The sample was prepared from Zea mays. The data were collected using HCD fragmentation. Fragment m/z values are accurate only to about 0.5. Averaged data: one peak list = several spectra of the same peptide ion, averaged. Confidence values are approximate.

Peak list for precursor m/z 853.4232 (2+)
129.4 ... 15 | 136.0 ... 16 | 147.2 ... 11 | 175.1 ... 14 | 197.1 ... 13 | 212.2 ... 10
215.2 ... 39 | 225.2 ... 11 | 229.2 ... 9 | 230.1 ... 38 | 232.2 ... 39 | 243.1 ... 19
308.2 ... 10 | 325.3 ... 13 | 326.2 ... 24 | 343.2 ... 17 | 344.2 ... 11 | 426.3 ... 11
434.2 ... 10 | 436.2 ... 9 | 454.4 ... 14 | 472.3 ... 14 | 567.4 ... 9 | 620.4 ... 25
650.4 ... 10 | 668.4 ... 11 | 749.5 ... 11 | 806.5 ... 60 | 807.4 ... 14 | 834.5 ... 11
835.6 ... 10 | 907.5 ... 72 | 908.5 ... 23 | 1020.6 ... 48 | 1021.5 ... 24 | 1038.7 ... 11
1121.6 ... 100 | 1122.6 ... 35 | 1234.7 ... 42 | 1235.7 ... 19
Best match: EITQLTLTGEWSDGR
Estimated confidence: high
Modifications: none
Molecular formula: C73H116N20O27
Calculated monoisotopic mass: 1704.8319 Da
Cleavages seen: 12 of 14
Order not fixed by the main ion series: E1-I2, S12-D13
Assignments:
175.1	y1
232.2	y2
434.2	y4
620.4	y5
749.5	y6
806.5	y7
907.5	y8
1020.6	y9
1121.6	y10
1234.7	y11
243.1	b2
344.2	b3
472.3	b4
225.2	b2-18
326.2	b3-18
567.4	b5-18
668.4	b6-18
215.2	a2
454.4	b4-18 or y8(2+)
807.4	y7 M+1
908.5	y8 M+1
1021.5	y9 M+1
1122.6	y10 M+1
1235.7	y11 M+1